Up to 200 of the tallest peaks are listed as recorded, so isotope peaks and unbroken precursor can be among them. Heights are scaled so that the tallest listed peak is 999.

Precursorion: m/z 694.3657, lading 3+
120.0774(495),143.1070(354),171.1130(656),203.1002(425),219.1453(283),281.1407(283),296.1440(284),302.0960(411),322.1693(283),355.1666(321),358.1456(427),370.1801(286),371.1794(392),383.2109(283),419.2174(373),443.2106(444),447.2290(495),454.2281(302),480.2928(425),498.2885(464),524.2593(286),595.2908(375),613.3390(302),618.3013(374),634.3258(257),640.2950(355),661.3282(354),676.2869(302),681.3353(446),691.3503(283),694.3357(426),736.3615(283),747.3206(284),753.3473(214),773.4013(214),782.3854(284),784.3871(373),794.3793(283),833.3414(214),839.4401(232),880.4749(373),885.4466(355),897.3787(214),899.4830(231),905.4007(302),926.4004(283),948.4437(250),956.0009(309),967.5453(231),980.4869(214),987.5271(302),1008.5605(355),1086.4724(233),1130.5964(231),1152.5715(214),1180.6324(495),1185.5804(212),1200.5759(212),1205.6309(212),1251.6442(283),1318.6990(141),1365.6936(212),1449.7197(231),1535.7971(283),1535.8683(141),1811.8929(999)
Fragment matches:
m/z 880.4749: y8
m/z 1008.5605: y9 +K
m/z 1180.6324: y11 +GD
m/z 1251.6442: y12 +A
m/z 1365.6936: y13 +N
m/z 1535.7971: y15 +GI
m/z 1811.8929: y17 +FE
m/z 956.0009: y18++ +V
m/z 171.1130: b2 +VA
m/z 120.0774: imm F
Putative IDs:
1. VAVFEGINAGDKDFSSLIAK - 90%
Molecular formula: C94H149N23O30
Theoretical neutral mass: 2080.0841 Da
Precursor error: -4.2 ppm
Matched intensity: 21%
Bond coverage: 8 of 19
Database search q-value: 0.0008

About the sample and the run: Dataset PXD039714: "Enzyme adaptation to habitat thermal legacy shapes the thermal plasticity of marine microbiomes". Native proteomes of marine sediment microbial communities from sites along a latitudinal temperature gradient were analysed by shotgun proteomics. The study asks whether enzyme thermal adaptation to habitat temperature (mean annual temperature and variability) explains microbiome thermal plasticity. Sample conditions: organism: marine sediment microbial community; material: marine sediment proteome. Proteins were cut into peptides with trypsin. Instrument | TripleTOF 5600.